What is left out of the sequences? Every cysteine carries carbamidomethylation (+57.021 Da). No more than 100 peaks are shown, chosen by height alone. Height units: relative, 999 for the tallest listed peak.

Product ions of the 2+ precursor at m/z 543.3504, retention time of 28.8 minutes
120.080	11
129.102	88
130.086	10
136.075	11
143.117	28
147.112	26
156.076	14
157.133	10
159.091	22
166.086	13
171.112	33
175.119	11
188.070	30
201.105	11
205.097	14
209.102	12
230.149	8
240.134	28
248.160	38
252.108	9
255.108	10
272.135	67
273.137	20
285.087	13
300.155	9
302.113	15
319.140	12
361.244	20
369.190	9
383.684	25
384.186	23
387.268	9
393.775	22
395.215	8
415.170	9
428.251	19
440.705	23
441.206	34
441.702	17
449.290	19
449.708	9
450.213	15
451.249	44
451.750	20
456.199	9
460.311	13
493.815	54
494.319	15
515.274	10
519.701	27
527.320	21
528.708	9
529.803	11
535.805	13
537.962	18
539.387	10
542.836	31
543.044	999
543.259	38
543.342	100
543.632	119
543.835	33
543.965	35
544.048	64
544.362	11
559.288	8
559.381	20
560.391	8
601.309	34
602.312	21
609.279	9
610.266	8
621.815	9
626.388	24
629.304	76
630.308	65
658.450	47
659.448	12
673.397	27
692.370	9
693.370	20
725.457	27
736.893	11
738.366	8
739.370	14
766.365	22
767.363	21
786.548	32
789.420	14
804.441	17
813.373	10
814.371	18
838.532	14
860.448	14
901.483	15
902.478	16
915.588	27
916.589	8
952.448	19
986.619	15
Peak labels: 147.11 = y1, 248.16 = y2, 361.24 = y3, 460.31 = y4, 559.38 = y5, 658.45 = y6, 786.55 = y7, 393.78 = y7²⁺, 915.59 = y8, 986.62 = y9, 493.82 = y9²⁺, 171.11 = b2, 300.16 = b3, 428.25 = b4, 527.32 = b5, 626.39 = b6, 725.46 = b7, 838.53 = b8, 129.10 = y1-H2O, 130.09 = y1-NH3, 230.15 = y2-H2O, 449.29 = y8-H2O²⁺, 143.12 = a2, 494.32 = y9²⁺ iso1, 659.45 = y6 iso1, 916.59 = y8 iso1
Hits:
1) VAEKVVVITK (0.99)
Modifications: none; Molecular formula: C50H92N12O14; Intensity explained: 20%; Bond coverage: 9 of 9; Source protein: Heat shock protein HSP 90-beta (HSP90AB1, P08238); Position in protein: 139-148; Organism: Homo sapiens; Measured neutral mass: 1084.686 Da; Peptide ends: one end was not made by the enzyme; Residues the ladder does not order: none

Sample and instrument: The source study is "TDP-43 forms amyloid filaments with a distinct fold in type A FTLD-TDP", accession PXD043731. Sample origin: Homo sapiens. The proteins underwent chymotrypsin digestion. The peptide ions were fragmented by HCD; the mass spectrometer was Orbitrap Eclipse.